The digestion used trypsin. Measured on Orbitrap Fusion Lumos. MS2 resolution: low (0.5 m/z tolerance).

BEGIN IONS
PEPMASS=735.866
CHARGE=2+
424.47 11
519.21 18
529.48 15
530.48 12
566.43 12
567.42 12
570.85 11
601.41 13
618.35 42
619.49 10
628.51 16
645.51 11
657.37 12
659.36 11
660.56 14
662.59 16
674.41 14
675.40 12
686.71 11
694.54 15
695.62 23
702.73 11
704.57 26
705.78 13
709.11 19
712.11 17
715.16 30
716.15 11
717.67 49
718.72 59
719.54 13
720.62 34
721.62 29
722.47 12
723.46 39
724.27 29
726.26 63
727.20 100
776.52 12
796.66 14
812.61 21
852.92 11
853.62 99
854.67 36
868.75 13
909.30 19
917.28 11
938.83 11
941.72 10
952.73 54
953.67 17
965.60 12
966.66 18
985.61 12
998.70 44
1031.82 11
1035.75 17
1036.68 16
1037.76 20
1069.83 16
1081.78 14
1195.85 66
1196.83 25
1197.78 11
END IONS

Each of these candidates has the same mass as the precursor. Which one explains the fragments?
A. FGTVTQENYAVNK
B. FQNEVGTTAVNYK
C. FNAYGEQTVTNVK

B, that is, FQNEVGTTAVNYK. A count of matched b and y ions gives 2 for A, 12 for B and 1 for C.

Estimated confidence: very high
Interpreted peaks: y3 424.47 | b4 519.21 | b5-NH3 601.41 | b5 618.35 | b5 isotope 619.49 | y12 2+ 662.59 | y6 695.62 | precursor-H2O 2+ 727.20 | b7 776.52 | y7 796.66 | y8 853.62 | y8 isotope 854.67 | y9 952.73 | y9 isotope 953.67 | y10 1081.78 | y11 1195.85 | y11 isotope 1196.83